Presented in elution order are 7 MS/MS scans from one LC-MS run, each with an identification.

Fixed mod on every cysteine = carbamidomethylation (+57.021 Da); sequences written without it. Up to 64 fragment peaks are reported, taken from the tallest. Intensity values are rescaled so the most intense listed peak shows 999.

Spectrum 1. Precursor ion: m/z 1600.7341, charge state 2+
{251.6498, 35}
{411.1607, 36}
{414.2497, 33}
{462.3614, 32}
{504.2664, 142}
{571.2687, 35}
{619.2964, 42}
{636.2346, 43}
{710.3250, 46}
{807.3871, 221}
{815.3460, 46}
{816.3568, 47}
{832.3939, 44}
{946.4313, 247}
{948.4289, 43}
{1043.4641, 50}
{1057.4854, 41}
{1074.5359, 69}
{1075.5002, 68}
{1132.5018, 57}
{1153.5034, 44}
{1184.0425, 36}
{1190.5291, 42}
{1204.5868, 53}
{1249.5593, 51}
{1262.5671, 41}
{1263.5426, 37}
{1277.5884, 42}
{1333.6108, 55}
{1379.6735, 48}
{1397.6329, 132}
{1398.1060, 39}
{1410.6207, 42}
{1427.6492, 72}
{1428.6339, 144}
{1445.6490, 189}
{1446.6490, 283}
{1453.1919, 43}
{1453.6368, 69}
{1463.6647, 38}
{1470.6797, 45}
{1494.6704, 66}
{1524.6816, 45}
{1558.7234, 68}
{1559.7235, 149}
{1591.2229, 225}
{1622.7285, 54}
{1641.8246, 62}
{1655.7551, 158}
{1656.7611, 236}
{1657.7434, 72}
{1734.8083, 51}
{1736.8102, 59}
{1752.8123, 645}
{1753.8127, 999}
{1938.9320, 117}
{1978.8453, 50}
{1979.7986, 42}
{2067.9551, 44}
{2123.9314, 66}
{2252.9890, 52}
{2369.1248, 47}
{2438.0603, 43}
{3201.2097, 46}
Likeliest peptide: LYQGQGGQGGEGGAGGAPPPEEEKPTEDKDEL isolated at M+3
ID confidence: high
Runners-up: nothing close
Mods: none | Share of listed intensity explained: 62%
Fragment annotation:
1753.8127  y15 isotope
1752.8123  y15
1446.6490  b17 isotope
946.4313  b10
1656.7611  y14 isotope
1445.6490  b17
1655.7551  y14
1559.7235  y13 isotope
1428.6339  b17-NH3
504.2664  y4
1427.6492  b17-H2O
1074.5359  y9
1558.7234  y13
1075.5002  b11
2123.9314  b23
1736.8102  b20
1132.5018  b12
1622.7285  b19-NH3
1734.8083  y15-H2O
1524.6816  b18-H2O
832.3939  b8
619.2964  y5
1057.4854  b11-H2O

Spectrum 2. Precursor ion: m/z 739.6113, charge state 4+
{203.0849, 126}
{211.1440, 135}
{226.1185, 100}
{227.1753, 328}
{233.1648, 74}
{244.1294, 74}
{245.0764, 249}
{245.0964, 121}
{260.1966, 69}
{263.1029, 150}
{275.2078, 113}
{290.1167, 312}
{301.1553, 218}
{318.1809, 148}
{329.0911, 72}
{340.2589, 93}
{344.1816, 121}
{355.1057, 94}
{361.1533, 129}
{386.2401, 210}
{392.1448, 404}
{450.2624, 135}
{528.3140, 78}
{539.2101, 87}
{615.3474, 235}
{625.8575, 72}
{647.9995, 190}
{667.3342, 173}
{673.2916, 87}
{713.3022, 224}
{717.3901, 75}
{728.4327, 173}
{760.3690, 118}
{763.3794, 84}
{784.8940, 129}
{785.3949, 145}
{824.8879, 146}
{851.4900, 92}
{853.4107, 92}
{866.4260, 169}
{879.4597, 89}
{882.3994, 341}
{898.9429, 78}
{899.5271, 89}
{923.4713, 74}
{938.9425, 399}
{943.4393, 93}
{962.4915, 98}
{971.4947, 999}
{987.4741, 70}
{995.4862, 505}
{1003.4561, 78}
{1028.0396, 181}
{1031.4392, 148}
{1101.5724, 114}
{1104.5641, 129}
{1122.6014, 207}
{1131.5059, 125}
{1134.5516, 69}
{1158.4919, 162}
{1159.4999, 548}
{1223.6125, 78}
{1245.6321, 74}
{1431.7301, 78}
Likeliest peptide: SAMAFDEFLPIYHSVTQHCLTTEKK isolated at M+2
ID confidence: very high
Runners-up: nothing close
Mods: only the fixed ones | Share of listed intensity explained: 34%
Fragment annotation:
971.4947  y16++
392.1448  int FDE
290.1167  b3
386.2401  y3-H2O
647.9995  y16+++
1028.0396  y17++
866.4260  y14++
785.3949  y13++ isotope
361.1533  b4
784.8940  y13++
1101.5724  y18++
275.2078  y2
962.4915  y16-H2O++
879.4597  y7
539.2101  int FDEF
1431.7301  y12
1223.6125  y20++
1245.6321  y10

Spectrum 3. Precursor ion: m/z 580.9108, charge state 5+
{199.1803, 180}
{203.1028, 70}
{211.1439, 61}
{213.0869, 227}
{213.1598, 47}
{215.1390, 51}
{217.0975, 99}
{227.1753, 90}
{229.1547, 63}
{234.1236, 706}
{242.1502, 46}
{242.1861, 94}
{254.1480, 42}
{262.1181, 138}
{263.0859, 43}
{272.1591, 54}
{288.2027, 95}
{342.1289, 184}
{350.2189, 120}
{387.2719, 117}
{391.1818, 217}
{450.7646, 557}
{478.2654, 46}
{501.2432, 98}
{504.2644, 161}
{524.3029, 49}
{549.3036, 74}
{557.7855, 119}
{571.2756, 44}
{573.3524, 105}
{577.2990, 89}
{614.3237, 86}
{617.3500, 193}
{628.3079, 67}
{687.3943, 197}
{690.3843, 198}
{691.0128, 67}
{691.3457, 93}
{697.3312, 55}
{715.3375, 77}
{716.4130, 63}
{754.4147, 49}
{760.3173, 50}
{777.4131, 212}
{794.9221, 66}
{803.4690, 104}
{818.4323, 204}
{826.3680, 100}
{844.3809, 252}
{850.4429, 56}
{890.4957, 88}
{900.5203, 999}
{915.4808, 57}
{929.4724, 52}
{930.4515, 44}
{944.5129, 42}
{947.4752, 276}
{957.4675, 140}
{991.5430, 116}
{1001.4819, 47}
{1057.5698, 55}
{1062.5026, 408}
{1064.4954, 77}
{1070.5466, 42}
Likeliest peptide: IVHYDSELLLQGVHDHVDIVLLKDE isolated at M+1
ID confidence: very high
Runners-up: nothing close
Mods: none | Share of listed intensity explained: 24%
Fragment annotation:
844.3809  b7
391.1818  y3
617.3500  y5
504.2644  y4
957.4675  b8
350.2189  b3
826.3680  b7-H2O
691.3457  b18+++ isotope
577.2990  parent-NH3^5
715.3375  b6
628.3079  b5
691.0128  b18+++
794.9221  y14++
716.4130  y6
915.4808  y16++
850.4429  y15-NH3++
697.3312  b6-H2O
929.4724  y24+++
213.1598  b2
263.0859  y2
1070.5466  b9
944.5129  y8

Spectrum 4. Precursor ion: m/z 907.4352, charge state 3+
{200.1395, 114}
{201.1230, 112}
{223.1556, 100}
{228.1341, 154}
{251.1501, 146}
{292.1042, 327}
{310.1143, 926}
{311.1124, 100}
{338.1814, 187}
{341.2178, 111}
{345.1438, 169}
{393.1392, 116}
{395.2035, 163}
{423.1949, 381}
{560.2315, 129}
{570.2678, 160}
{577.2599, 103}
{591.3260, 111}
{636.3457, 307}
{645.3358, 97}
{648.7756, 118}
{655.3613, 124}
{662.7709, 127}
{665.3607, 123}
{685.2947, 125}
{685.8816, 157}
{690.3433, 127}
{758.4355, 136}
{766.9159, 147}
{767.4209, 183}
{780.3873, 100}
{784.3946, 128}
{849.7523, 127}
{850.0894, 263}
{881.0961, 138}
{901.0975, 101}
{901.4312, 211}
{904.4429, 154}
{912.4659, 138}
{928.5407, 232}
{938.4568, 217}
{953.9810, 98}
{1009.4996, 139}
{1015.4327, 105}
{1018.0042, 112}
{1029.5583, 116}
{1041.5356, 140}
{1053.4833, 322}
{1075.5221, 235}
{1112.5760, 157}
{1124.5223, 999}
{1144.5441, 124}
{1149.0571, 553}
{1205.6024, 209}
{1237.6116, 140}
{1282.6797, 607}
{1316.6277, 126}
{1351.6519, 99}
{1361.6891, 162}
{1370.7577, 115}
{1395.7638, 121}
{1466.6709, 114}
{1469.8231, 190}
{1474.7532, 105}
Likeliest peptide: GDHLFDQVCDHIGLAEKEYFGLR isolated at M+1
ID confidence: very high
Runners-up: nothing close
Mods: only the fixed ones | Share of listed intensity explained: 53%
Fragment annotation:
310.1143  b3
1282.6797  y11
1149.0571  y19++
423.1949  b4
292.1042  b3-H2O
850.0894  y21+++ isotope
1075.5221  y18++
901.4312  parent-NH3+++
1205.6024  y20++
767.4209  y13++ isotope
395.2035  a4
570.2678  b5
1112.5760  y9
228.1341  int QV
904.4429  y15++
766.9159  y13++
251.1501  int HL
1041.5356  y8
1009.4996  y17-NH3++
784.3946  y6
662.7709  b11++
849.7523  y21+++
685.2947  b6
655.3613  y5
1395.7638  y12
200.1395  int QV-CO
1018.0042  y17++
901.0975  parent-H2O+++
223.1556  int HL-CO
953.9810  y16++

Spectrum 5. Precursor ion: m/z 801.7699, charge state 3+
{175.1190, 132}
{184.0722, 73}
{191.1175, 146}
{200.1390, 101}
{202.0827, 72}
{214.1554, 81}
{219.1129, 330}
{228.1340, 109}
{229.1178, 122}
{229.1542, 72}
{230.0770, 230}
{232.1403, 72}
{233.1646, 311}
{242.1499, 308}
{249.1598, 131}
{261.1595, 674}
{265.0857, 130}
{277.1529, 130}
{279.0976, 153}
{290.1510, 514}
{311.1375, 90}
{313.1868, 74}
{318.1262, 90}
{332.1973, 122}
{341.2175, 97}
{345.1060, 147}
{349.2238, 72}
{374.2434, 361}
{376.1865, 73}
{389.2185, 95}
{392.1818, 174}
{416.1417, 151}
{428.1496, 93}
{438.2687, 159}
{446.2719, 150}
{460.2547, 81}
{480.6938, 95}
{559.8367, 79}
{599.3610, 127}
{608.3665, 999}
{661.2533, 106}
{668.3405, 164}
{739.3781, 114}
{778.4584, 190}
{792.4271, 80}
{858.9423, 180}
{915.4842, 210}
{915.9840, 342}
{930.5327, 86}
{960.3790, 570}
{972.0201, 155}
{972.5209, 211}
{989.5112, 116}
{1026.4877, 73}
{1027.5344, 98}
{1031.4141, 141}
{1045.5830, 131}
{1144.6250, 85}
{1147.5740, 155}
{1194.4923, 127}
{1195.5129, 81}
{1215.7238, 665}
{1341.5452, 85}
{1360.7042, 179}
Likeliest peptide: FAIQIIDLQSEVDNEKLTLGR isolated at M+1
ID confidence: very high
Runners-up: nothing close
Mods: none | Share of listed intensity explained: 22%
Fragment annotation:
915.9840  y16++ isotope
219.1129  b2
972.5209  y17++ isotope
915.4842  y16++
858.9423  y15++
1360.7042  y12
972.0201  y17++
446.2719  y4
191.1175  a2
175.1190  y1
332.1973  b3
930.5327  y8
1144.6250  y10
460.2547  b4
792.4271  y14-H2O++
232.1403  y2

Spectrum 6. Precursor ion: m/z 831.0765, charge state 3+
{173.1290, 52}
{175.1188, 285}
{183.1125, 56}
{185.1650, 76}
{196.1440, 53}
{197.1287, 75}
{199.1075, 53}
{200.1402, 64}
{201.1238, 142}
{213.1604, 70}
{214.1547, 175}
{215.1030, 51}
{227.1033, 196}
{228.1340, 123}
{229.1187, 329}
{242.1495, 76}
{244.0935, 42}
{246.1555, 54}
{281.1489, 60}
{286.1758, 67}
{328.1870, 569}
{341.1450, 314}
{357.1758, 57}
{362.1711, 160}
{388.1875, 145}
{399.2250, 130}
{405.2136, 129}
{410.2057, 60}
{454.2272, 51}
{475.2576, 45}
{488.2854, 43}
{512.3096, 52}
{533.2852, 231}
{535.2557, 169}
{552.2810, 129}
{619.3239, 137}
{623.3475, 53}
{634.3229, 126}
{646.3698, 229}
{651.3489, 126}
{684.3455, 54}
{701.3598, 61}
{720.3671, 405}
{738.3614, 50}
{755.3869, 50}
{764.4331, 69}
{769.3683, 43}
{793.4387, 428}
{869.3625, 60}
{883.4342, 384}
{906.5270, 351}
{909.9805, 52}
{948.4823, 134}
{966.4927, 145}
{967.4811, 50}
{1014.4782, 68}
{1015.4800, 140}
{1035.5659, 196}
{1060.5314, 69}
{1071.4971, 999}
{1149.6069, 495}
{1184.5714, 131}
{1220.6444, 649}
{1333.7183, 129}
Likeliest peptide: QIYFVLSDPENIGMYTMELAR isolated at M+1
ID confidence: very high
Runners-up: nothing close
Mods: none | Share of listed intensity explained: 44%
Fragment annotation:
1071.4971  y9
720.3671  y6
883.4342  y7
341.1450  int PEN
175.1188  y1
214.1547  a2
535.2557  b4-NH3
388.1875  b3-NH3
966.4927  b8
1015.4800  y8 isotope
619.3239  y5
948.4823  b8-H2O
1184.5714  y10
405.2136  b3
552.2810  b4
651.3489  b5
634.3229  b5-NH3
242.1495  b2
764.4331  b6
1014.4782  y8
410.2057  int YFV
357.1758  int ENI
246.1555  y2
454.2272  int PENI
488.2854  y4

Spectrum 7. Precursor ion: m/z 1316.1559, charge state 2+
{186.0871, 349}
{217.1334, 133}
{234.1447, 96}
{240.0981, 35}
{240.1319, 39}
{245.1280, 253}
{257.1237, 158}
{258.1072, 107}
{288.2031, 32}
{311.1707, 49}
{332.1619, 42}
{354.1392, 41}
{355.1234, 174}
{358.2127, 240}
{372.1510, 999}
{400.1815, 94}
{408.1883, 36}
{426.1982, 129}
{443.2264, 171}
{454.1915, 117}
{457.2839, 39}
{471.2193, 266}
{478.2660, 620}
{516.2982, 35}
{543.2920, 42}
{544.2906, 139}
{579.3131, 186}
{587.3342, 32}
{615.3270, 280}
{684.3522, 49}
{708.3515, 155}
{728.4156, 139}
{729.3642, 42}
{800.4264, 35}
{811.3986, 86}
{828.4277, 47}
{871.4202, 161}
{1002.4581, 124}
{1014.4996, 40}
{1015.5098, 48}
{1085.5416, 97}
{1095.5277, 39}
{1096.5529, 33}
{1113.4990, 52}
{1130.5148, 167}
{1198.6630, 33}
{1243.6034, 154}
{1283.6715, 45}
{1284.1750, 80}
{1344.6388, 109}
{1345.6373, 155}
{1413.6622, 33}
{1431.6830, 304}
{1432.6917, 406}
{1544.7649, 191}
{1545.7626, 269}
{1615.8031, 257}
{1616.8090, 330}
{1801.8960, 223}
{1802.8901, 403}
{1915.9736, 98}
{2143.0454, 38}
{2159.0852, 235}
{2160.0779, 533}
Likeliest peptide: NAADVPFLWAISTLQMYETPFSK isolated at M+2
ID confidence: very high
Runners-up: nothing close
Mods: none | Share of listed intensity explained: 91%
Fragment annotation:
372.1510  b4
478.2660  y4
2160.0779  y18 isotope
1432.6917  y12 isotope
1802.8901  y15 isotope
186.0871  b2
1616.8090  y14 isotope
1431.6830  y12
615.3270  int PFLWA
1545.7626  y13 isotope
471.2193  b5
1615.8031  y14
245.1280  int PF
358.2127  int PFL
2159.0852  y18
1801.8960  y15
1544.7649  y13
579.3131  y5
355.1234  b4-NH3
443.2264  a5
1130.5148  y9
871.4202  y7
257.1237  b3
708.3515  y6
1345.6373  y11 isotope
1243.6034  y10
728.4156  int PFLWAI
544.2906  int PFLW
217.1334  int PF-CO
1002.4581  y8
454.1915  b5-NH3
1344.6388  y11
258.1072  int AAD
1085.5416  b10
234.1447  y2
811.3986  b8-NH3
1113.4990  y9-NH3
1015.5098  b9 isotope
828.4277  b8
332.1619  int PFS
354.1392  b4-H2O
1014.4996  b9
457.2839  int VPFL
240.0981  b3-NH3
800.4264  a8
1413.6622  y12-H2O

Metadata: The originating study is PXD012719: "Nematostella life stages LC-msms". The sample was prepared from Nematostella vectensis. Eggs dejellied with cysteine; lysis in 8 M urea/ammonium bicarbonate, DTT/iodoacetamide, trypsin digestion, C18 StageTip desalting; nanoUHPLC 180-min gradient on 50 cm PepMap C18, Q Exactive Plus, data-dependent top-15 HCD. Digested with trypsin. The fragmentation method was HCD.